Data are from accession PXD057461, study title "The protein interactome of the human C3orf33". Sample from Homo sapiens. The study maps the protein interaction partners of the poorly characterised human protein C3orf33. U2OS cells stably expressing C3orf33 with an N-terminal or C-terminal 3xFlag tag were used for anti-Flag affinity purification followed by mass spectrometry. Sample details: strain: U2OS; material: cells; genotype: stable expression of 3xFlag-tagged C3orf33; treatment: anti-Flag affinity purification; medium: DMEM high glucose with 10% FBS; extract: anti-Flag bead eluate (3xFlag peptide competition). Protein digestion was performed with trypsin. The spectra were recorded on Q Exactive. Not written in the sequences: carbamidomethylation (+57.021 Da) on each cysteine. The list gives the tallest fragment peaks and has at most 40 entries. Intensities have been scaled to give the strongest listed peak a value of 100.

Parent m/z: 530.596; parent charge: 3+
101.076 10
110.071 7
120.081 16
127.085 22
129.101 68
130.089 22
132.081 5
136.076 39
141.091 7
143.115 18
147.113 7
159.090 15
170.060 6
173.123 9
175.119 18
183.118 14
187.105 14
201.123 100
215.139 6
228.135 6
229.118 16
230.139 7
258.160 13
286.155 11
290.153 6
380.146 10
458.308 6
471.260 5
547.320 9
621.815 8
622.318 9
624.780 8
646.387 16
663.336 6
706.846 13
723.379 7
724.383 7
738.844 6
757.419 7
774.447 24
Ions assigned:
| m/z | ion |
|---|---|
| 175.119 | y1 +R |
| 458.308 | y4 +LIG |
| 471.260 | y8^2+ |
| 621.815 | y10^2+ +WD |
| 738.844 | y12^2+ +SM[Oxidation] |
| 201.123 | b2 +LS |
| 706.846 | y12-CH4SO^2+ |
| 159.090 | immonium W |
| 622.318 | y10^2+ isotope |
Best match: LSM[Oxidation]WDRPDDLIGR (0.99)
Modifications: oxidation on M3; Bond coverage: 6 of 12; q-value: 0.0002; From protein: Transcription elongation regulator 1 (TCERG1, O14776); Taxon: Homo sapiens; Observed mass: 1588.766 Da